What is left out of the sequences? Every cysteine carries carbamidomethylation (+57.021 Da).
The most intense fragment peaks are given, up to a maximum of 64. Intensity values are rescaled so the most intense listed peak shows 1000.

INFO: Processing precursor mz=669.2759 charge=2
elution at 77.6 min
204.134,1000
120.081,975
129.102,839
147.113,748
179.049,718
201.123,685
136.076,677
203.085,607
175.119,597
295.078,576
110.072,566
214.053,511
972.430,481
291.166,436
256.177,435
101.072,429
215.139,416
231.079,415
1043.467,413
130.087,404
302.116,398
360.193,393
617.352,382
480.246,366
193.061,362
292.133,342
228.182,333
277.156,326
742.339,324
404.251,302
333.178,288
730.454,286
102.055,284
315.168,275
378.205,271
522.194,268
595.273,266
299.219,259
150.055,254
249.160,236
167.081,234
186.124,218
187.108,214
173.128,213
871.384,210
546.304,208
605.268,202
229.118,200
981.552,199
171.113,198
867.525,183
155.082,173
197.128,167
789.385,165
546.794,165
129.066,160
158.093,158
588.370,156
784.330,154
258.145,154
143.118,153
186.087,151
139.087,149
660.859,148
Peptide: M[+15.9949]M[+15.9949]ATEFDFEGK - firm, 99%
Molecular formula: C57H84N12O21S2
Calculated mass: 1336.5315 Da
Precursor mass error: +4.3 ppm
Intensity explained: 39%
Organism: Caenorhabditis elegans
Order taken from the database: none
Peak identities: imm(E) at 102.055, imm(F) at 120.081, y1-H2O at 129.102, y1-NH3 at 130.087, y1 at 147.113, y2-H2O at 186.124, y2-NH3 at 187.108, y2 at 204.134, b2-CH4SO at 231.079, b2 at 295.078, b3-CH4SO at 302.116, y3-H2O at 315.168, y3 at 333.178, y4 at 480.246, y5 at 595.273, y6 at 742.339, y7 at 871.384, y8 at 972.430, y9 at 1043.467

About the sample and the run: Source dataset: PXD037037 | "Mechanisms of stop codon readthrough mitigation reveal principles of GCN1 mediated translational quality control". Species in the dataset: Caenorhabditis elegans and Homo sapiens. Peptides were generated by digestion with trypsin. Spectra from Q Exactive HF, fragmentation method HCD.